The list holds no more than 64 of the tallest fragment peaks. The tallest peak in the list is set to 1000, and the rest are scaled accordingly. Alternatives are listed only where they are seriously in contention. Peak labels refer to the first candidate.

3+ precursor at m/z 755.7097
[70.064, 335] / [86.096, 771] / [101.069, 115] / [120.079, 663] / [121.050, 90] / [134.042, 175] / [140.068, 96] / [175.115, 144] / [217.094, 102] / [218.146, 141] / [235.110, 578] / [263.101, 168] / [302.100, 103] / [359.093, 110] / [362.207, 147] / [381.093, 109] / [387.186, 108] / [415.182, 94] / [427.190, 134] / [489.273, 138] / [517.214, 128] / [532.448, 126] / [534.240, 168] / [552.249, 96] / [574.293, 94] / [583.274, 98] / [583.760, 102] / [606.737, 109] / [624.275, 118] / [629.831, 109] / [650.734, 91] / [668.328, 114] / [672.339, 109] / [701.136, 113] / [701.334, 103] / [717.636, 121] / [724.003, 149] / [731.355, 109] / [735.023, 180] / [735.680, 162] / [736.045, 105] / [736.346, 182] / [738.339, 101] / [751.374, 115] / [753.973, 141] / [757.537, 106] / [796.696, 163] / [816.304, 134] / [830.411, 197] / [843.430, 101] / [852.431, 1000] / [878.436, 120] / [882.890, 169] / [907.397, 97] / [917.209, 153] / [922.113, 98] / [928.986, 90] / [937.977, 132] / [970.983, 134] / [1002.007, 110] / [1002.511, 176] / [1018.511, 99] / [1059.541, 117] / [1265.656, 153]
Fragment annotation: y1 175.115, y4 489.273, y15++ 852.431, y18++ 1002.007, b2 263.101, y15-H2O++ 843.430, y17-NH3++ 928.986, b7-H2O 738.339, a2 235.110, int. DEGL 415.182, Imm-P 70.064, Imm-L/I 86.096, Imm-Q 101.069, Imm-F 120.079, y18++ isotope 1002.511
Interpretation: FDEGLPPILTALEVQDNSIR, carrying a potassium ion in place of a proton (+37.956 Da) at an undetermined site
Estimated probability: 25%
Neutral mass: 2264.107 Da

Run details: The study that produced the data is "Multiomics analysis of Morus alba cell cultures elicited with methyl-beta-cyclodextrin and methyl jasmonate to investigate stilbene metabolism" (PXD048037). Taxon: Morus alba. Sample conditions: material: suspension culture cells; extract: total protein, phenol extraction, tryptic digest. enzyme=trypsin. MS instrument: 6550 iFunnel Q-TOF LC/MS | fragmentation: CID.